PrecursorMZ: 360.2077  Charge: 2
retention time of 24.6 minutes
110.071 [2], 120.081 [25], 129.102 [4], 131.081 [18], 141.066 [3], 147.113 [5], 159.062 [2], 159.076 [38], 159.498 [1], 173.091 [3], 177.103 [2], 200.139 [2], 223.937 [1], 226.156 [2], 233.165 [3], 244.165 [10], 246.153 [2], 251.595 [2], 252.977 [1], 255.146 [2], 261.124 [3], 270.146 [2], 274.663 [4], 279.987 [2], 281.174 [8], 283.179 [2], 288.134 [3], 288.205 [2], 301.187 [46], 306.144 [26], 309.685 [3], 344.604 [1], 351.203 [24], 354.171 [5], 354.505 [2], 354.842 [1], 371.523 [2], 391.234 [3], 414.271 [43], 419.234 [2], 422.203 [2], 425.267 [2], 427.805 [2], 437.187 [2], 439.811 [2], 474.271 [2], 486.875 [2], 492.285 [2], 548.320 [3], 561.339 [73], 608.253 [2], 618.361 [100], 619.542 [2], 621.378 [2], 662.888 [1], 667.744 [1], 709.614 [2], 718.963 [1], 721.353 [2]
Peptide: TGFIGPK, probability 99%
Calculated monoisotopic mass: 718.4014 Da; Error: -0.7 ppm; Matched intensity: 84%; Measured neutral mass: 718.401 Da; Order taken from the database: none
Interpreted peaks: 147.11 [y1]; 244.17 [y2]; 301.19 [y3]; 414.27 [y4]; 561.34 [y5]; 281.17 [y5 2+]; 618.36 [y6]; 309.69 [y6 2+]; 159.08 [b2]; 306.14 [b3]; 129.10 [y1-H2O]; 226.16 [y2-H2O]; 283.18 [y3-H2O]; 141.07 [b2-H2O]; 288.13 [b3-H2O]; 131.08 [a2]; 351.20 [precursor-H2O 2+]; 120.08 [immonium F]

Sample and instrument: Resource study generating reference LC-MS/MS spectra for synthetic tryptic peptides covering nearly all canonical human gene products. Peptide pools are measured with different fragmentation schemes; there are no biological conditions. Experimental condition: run type: standard. The experiment used HCD for fragmentation. These are synthetic peptides, not a digest.